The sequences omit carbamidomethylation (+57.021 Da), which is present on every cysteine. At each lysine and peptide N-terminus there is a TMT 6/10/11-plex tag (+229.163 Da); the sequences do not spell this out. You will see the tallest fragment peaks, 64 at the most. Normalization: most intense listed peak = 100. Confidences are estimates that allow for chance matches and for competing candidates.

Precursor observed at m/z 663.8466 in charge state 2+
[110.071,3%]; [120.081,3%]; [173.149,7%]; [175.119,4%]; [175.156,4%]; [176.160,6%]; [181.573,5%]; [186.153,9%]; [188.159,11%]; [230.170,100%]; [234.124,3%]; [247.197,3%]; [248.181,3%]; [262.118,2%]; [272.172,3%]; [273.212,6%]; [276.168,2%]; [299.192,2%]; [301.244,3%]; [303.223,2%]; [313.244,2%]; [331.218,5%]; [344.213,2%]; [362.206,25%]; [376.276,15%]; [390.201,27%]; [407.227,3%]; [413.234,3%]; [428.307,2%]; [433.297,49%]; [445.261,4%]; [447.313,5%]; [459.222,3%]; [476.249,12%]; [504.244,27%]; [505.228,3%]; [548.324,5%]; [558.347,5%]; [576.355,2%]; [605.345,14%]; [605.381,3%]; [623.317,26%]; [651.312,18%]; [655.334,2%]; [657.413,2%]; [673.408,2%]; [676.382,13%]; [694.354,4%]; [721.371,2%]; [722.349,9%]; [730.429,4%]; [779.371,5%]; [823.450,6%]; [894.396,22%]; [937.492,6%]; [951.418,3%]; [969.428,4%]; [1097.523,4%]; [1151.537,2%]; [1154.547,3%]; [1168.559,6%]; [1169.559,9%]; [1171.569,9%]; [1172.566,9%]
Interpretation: CNFAGDGK
Assignment confidence: 0.99
Modified residues: only the fixed ones
Elemental formula: C51[13C]8H93N13[15N]2O17S
Species: Mus musculus
Observed mass: 1325.679 Da
Order taken from the database: none
Matched peaks: 376.276 y1; 433.297 y2; 548.324 y3; 605.345 y4; 676.382 y5; 823.450 y6; 937.492 y7; 390.201 b1; 504.244 b2; 651.312 b3; 722.349 b4; 779.371 b5; 894.396 b6; 951.418 b7; 362.206 a1; 476.249 a2; 623.317 a3; 694.354 a4; 655.334 precursor-NH3^2; 234.124 NF-CO internal; 262.118 NF internal; 120.081 F immonium; 230.170 intact tag

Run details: Sampled organism(s): Mus musculus. Recorded for this sample: strain: C57BL/6J background; material: hippocampus; time: postnatal day 20; extract: total proteome (phospho-enrichment flow-through), high-pH reversed-phase fraction; tmt mix: 5 control and 5 Ndr1/2 double knockout hippocampi; fraction: high-pH fraction 4. The proteins were cleaved with trypsin. Acquired on Orbitrap Eclipse with HCD.